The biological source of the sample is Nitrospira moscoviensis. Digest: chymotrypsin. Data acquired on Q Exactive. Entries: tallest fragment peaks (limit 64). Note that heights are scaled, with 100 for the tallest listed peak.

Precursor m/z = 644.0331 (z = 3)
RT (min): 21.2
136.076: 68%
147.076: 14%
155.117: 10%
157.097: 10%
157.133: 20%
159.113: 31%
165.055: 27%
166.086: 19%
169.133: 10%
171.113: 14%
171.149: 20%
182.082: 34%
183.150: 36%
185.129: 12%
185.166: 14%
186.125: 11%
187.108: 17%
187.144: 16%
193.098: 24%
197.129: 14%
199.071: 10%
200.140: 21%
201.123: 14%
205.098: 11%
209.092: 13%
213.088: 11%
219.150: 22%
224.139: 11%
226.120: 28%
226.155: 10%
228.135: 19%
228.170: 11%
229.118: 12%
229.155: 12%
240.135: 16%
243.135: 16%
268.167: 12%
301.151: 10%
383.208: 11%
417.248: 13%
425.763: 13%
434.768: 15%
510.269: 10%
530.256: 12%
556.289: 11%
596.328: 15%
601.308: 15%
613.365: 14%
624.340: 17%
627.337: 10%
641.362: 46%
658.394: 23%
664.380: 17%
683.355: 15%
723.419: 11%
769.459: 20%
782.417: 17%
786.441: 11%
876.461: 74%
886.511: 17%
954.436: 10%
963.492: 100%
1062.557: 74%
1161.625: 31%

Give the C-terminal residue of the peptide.
Tyrosine, i.e. Y.

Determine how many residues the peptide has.
17 residues.

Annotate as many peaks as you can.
[(182.082, "y1 +Y"), (664.380, "y5"), (876.461, "y7 +PD"), (963.492, "y8 +S"), (1062.557, "y9 +V"), (1161.625, "y10 +V"), (641.362, "b6"), (769.459, "b7 +K"), (434.768, "b8++ +V"), (226.120, "b2-NH3"), (624.340, "b6-NH3"), (425.763, "b8-H2O++"), (613.365, "a6"), (157.097, "int GV"), (159.113, "int VS-CO"), (187.108, "int VS"), (200.140, "int NL-CO"), (213.088, "int PD"), (228.135, "int NL"), (228.170, "int VK"), (243.135, "int LE"), (136.076, "imm. Y")]

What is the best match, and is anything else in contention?
KNLEGVKVVSPDRLNVY
Confidence in the match: 99%

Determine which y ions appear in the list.
y1, y5, y7, y8, y9 and y10.